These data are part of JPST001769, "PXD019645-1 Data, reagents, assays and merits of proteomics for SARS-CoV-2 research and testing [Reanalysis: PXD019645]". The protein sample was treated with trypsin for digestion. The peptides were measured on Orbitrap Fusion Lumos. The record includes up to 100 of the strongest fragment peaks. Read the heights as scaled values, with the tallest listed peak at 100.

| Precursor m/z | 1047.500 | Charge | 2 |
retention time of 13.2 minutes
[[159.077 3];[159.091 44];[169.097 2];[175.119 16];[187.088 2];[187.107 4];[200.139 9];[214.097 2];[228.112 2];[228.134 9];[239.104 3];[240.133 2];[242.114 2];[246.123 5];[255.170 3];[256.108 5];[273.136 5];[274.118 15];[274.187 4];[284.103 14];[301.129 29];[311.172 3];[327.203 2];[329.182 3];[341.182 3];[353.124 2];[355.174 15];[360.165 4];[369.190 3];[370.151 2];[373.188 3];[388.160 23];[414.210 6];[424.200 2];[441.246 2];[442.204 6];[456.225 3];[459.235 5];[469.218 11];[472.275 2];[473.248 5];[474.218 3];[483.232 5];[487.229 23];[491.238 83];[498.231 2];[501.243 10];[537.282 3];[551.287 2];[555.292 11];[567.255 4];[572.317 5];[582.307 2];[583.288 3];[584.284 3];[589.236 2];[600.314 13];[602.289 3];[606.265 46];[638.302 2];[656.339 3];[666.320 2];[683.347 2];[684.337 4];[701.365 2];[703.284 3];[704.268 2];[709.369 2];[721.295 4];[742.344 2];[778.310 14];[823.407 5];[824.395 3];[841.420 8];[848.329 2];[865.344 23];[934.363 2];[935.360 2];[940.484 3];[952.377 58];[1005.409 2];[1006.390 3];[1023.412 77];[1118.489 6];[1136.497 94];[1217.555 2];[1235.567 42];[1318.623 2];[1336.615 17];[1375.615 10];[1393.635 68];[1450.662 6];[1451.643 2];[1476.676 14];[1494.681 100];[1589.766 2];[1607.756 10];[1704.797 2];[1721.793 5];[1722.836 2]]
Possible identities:
* VSWNITGTVLASSGDDGC[Carbamidomethyl]VR - 0.99
Calculated mass: 2092.9848 Da | Matched intensity: 88% | Bonds covered: 17 of 19 | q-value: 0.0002
Labelled peaks: 1494.681 y15+; 1136.497 y11+; 491.238 y4+; 1023.412 y10+; 1393.635 y14+; 952.377 y9+; 606.265 y5+; 159.091 immonium W; 1235.567 y12+; 301.129 int WN; 388.160 int SWN; 865.344 y8+; 487.229 b4+; 1336.615 y13+; 175.119 y1+; 355.174 b3-H2O+; 274.118 int SW; 778.310 y7+; 1476.676 y15-H2O+; 600.314 b5+; 469.218 b4-H2O+; 501.243 int SWNI; 1607.756 y16+; 1375.615 y14-H2O+; 228.134 int NI; 200.139 int NI-CO; 841.420 b8-H2O+; 1118.489 y11-H2O+; 414.210 int WNI; 273.136 int WN-CO; 256.108 int SW-H2O; 572.317 a5+; 246.123 int SW-CO; 459.235 a4+; 684.337 b6-NH3+; 274.187 y2+; 721.295 y6+; 187.107 b2+; 373.188 b3+; 311.172 int NIT-H2O; 1006.390 y10-NH3+; 583.288 b5-NH3+; 159.077 int TG; 703.284 y6-H2O+; 940.484 b9-H2O+; 329.182 int NIT; 701.365 b6+; 589.236 y5-NH3+; 683.347 b6-H2O+; 169.097 b2-H2O+; 582.307 b5-H2O+; 1005.409 y10-H2O+; 935.360 y9-H2O+ iso1; 934.363 y9-H2O+; 370.151 int SWN-H2O; 704.268 y6-NH3+; 1217.555 y12-H2O+; 1704.797 y17-NH3+; 1589.766 y16-H2O+